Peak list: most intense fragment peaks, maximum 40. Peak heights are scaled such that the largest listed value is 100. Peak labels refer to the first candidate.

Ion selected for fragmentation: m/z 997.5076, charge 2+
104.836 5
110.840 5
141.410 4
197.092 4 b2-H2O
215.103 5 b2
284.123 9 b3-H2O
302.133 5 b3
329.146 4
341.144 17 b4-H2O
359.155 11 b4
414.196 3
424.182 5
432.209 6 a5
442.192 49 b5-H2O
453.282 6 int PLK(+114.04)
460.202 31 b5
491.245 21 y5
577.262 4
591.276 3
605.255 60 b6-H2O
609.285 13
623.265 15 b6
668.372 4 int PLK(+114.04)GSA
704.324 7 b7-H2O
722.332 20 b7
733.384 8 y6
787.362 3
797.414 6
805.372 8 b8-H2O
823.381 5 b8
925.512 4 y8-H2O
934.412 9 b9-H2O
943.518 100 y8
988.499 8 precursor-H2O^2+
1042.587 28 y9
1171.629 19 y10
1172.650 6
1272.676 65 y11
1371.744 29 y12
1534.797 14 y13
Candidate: (+42.01)-ATSGTYVTEVPLK(+114.04)GSAEK
Confidence: 0.99
Elemental formula: C86H140N22O32; Calculated mass: 1993.0004 Da; Residues the ladder does not order: A1-T2, P11-L12, G14-K18

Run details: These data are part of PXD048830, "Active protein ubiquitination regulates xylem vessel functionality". Sample: Arabidopsis thaliana. Recorded for this sample: material: seedling; treatment: dexamethasone (DEX); dose: 10 uM; time: 6 h; medium: Murashige and Skoog medium; extract: ubiquitin remnant (K-ε-GG) peptide immunoprecipitation. The digestion used trypsin. These are HCD spectra acquired on Q Exactive Plus.